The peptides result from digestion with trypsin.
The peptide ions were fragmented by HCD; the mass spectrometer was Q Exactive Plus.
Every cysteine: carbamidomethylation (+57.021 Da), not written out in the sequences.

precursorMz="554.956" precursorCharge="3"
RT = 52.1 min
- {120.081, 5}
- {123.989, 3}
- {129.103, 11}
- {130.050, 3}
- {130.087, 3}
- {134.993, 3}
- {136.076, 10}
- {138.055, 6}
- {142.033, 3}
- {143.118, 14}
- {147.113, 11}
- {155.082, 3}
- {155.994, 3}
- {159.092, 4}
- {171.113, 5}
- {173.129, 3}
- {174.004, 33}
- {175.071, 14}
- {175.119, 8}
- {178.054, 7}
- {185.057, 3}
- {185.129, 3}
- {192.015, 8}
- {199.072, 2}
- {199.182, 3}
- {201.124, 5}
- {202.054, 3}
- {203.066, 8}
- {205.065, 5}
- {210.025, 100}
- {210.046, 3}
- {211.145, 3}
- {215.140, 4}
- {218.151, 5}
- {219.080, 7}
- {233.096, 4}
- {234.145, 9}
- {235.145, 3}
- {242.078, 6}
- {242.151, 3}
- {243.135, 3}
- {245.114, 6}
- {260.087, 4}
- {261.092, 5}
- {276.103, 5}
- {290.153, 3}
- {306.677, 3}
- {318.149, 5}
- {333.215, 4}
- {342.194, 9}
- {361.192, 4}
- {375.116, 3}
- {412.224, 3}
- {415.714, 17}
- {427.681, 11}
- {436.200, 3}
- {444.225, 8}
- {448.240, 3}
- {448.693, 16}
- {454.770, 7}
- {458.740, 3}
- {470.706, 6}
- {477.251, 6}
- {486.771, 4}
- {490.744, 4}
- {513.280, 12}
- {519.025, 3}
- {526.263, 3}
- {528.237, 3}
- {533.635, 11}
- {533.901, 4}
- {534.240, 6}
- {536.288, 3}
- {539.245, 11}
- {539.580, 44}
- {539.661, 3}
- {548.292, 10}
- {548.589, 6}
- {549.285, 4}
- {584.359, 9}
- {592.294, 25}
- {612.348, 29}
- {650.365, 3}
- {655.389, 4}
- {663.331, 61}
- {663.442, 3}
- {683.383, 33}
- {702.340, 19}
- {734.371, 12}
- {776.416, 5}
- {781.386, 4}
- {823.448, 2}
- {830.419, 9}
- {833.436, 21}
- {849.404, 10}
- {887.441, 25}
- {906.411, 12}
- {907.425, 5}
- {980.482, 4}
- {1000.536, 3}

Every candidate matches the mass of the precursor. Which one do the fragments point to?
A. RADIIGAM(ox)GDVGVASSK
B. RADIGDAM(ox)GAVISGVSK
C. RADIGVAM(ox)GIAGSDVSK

The answer is C.

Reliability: 0.99
Marked peaks: y1 = 147.113 | y2 = 234.145 | y3 = 333.215 | y4 = 448.240 | y6 = 592.294 | y7 = 663.331 | y8 = 776.416 | y9 = 833.436 | y10 = 980.482 | y10²⁺ = 490.744 | y11²⁺ = 526.263 | b5 = 513.280 | b6 = 612.348 | b6²⁺ = 306.677 | b7 = 683.383 | b7²⁺ = 342.194 | b8 = 830.419 | b8²⁺ = 415.714 | b9 = 887.441 | b9²⁺ = 444.225 | b10 = 1000.536 | b11²⁺ = 536.288 | y1-H2O = 129.103 | y1-NH3 = 130.087 | y10-CH4SO²⁺ = 458.740 | b9-CH4SO = 823.448 | a7 = 655.389 | parent-NH3³⁺ = 549.285 | int GSD-H2O = 242.078 | int GIA = 242.151 | int GSD = 260.087 | int AM(ox)G = 276.103 | int VAM(ox) = 318.149